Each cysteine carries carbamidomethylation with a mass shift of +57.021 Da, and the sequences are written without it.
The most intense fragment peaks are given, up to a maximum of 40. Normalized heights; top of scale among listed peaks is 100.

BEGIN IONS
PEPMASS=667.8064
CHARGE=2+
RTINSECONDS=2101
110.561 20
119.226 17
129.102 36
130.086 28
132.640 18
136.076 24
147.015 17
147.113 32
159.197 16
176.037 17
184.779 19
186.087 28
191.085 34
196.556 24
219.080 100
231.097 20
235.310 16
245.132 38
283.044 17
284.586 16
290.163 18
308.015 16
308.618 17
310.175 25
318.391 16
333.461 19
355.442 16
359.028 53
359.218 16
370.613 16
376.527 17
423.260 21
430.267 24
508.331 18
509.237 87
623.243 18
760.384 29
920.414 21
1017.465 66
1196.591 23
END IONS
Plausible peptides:
1. SMVPCQDSPSVK | 99%
Chemical formula: C54H91N15O20S2
Calculated monoisotopic mass: 1333.6006 Da
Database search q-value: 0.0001
Neutral mass: 1333.598 Da
Order not fixed by the main ion series: S1-M2, Q6-S8, P9-V11
Fragment annotation: y1-18 at 129.10; y1-17 at 130.09; y1 at 147.11; a2 at 191.09; b2 at 219.08; y4 at 430.27; y9^2 at 509.24; y7 at 760.38; y8 at 920.41; y9 at 1017.47

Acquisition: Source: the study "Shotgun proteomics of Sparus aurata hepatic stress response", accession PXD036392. The sample was taken from Sparus aurata. Recorded for this sample: material: liver; trial: overcrowding; time: 54 days. enzyme=trypsin. Instrument | Q Exactive.